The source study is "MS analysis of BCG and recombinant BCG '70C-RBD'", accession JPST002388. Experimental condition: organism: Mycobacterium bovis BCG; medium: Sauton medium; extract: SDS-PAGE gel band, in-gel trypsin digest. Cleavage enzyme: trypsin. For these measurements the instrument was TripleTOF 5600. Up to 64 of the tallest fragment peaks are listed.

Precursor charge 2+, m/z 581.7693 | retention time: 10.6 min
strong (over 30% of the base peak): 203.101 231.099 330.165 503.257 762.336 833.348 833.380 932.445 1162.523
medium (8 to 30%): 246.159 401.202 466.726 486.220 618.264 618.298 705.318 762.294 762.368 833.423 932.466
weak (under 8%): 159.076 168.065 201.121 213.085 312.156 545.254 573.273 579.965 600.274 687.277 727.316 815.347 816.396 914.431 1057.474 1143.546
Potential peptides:
1. TEVAGSDGAEAR [0.99]
Elemental formula: C45H75N15O21
Precursor error: -1.8 ppm
Matched intensity: 61%
Bond coverage: 7 of 11
Neutral mass: 1161.524 Da
Fragment matches:
  833.38 y(9)
  231.10 b(2)
  762.34 y(8)
  932.45 y(10)
  503.26 y(5)
  330.17 b(3)
  203.10 a(2)
  705.32 y(7)
  401.20 b(4)
  246.16 y(2)
  466.73 y(10)²⁺
  600.27 y(6)-H2O
  213.09 b(2)-H2O
  312.16 b(3)-H2O
  545.25 b(6)
  914.43 y(10)-H2O